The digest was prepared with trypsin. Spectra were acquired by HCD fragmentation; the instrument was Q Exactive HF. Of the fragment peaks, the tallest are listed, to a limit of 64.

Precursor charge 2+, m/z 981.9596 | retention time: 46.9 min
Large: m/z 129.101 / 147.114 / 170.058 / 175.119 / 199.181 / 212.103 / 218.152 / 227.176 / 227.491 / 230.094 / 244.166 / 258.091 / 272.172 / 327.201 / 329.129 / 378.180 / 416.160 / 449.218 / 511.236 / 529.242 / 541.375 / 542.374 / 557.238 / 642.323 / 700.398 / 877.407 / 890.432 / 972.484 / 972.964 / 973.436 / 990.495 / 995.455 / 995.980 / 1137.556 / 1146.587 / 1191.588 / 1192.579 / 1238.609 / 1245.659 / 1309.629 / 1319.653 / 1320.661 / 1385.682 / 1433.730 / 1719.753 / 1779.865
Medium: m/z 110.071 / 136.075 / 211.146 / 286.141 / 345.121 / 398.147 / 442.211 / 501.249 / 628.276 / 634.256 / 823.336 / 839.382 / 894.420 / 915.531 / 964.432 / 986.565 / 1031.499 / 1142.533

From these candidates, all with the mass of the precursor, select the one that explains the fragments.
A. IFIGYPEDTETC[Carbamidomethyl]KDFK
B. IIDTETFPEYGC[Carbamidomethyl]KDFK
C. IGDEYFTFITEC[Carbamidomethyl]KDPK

Chosen: C (IGDEYFTFITEC[Carbamidomethyl]KDPK). In terms of matched b and y ions, the counts are 1 for A, 2 for B and 11 for C.

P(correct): 99%
Peaks accounted for:
* 129.101 = y1-H2O
* 136.075 = immonium Y
* 147.114 = y1
* 244.166 = y2
* 286.141 = b3
* 839.382 = y13^2
* 877.407 = y7
* 972.484 = y8-H2O
* 972.964 = prec-H2O^2
* 973.436 = b8
* 990.495 = y8
* 1137.556 = y9
* 1238.609 = y10
* 1385.682 = y11
* 1719.753 = b14
Likely interfering peptide: LLVPC[Carbamidomethyl]ALDAPNPNC[Carbamidomethyl]YVC[Carbamidomethyl]ASKPEVTVR, charge 3, m/z 981.82; its peaks: y1 175.119, b2 227.176, y6 700.398, y8 915.531, y9 986.565, y10 1146.587, y11 1245.659